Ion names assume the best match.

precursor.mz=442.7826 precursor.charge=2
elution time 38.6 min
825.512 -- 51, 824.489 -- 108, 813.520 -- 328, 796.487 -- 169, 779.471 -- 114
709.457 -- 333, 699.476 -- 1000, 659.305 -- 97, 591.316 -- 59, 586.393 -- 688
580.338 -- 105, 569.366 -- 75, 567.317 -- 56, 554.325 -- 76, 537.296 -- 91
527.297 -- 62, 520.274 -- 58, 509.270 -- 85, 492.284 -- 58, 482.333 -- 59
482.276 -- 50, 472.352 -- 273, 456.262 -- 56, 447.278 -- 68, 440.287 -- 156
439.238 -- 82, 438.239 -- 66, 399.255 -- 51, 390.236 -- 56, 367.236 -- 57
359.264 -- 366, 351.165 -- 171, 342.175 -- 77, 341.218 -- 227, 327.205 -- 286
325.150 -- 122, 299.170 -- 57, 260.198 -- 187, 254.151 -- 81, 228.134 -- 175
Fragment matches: [(260.198, "y2"), (359.264, "y3"), (472.352, "y4"), (586.393, "y5"), (699.476, "y6"), (813.520, "y7"), (299.170, "b3"), (569.366, "y5-NH3"), (796.487, "y7-NH3"), (509.270, "b5-NH3"), (228.134, "internal-NL"), (327.205, "internal-NIV"), (341.218, "internal-LNI"), (342.175, "internal-NLN"), (440.287, "internal-LNIV")]
Sequence: ANLNIVLK
Probability correct: 99%
Other candidates: none
Elemental formula: C40H73N11O11 | Cleavages seen: 6 of 7

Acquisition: The material is from Phocaeicola dorei CL02T00C15. The sample: strain: CL02T00C15; medium: SAB+ broth. Digestion was done with trypsin. The instrument in this experiment was timsTOF Pro.